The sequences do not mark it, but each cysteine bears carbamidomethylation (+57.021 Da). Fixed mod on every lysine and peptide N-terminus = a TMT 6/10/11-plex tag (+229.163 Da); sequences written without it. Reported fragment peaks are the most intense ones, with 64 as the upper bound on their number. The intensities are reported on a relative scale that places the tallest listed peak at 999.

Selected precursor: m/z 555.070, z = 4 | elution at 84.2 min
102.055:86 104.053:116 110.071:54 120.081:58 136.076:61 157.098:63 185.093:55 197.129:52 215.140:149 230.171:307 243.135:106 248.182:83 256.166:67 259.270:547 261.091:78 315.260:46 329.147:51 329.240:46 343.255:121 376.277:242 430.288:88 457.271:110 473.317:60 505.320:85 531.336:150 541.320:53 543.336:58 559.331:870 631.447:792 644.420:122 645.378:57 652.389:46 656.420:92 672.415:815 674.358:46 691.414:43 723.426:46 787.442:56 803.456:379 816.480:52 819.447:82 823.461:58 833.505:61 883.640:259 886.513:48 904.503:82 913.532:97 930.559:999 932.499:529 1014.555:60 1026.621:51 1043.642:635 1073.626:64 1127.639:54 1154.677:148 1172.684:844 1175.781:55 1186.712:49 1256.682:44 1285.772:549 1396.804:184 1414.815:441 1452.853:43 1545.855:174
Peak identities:
* 376.277 = y1 +K
* 631.447 = y3 +VR
* 833.505 = y5 +SD
* 930.559 = y6 +P
* 1043.642 = y7 +L
* 1172.684 = y8 +E
* 1285.772 = y9 +I
* 1414.815 = y10 +E
* 1545.855 = y11 +M
* 343.255 = b1 +I
* 430.288 = b2 +S
* 559.331 = b3 +E
* 672.415 = b4 +I
* 803.456 = b5 +M
* 932.499 = b6 +E
* 816.480 = y5-NH3
* 913.532 = y6-NH3
* 457.271 = y6-NH3^2
* 1026.621 = y7-NH3
* 1154.677 = y8-H2O
* 1396.804 = y10-H2O
* 541.320 = b3-H2O
* 315.260 = a1
* 531.336 = a3
* 644.420 = a4
* 904.503 = a6
* 157.098 = internal-PS-CO
* 185.093 = internal-PS
* 215.140 = internal-EI-CO
* 243.135 = internal-EI
* 261.091 = internal-ME
* 102.055 = immonium E
* 104.053 = immonium M
* 230.171 = intact tag
Rank 1: ISEIMEIELPSDVRK [secure]
Molecular formula: C92[13C]8H171N21[15N]2O30S
Calculated mass: 2216.2492 Da
Intensity explained: 80%
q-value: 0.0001
Source protein: Glycerol-3-phosphate dehydrogenase [NAD(P)+] (gpsA, P46919)
Protein positions: 116-130
Protein's organism: Bacillus subtilis
Neutral mass: 2216.251 Da
Residues the ladder does not order: S11-D12, V13-R14

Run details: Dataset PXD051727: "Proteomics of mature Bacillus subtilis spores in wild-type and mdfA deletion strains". The origin of the sample is Bacillus subtilis PY79. Recorded for this sample: strain: PY79; material: mature spores; extract: high pH reversed-phase peptide fraction; fraction: 4. Proteolysis: trypsin. Instrument of acquisition: Orbitrap Fusion.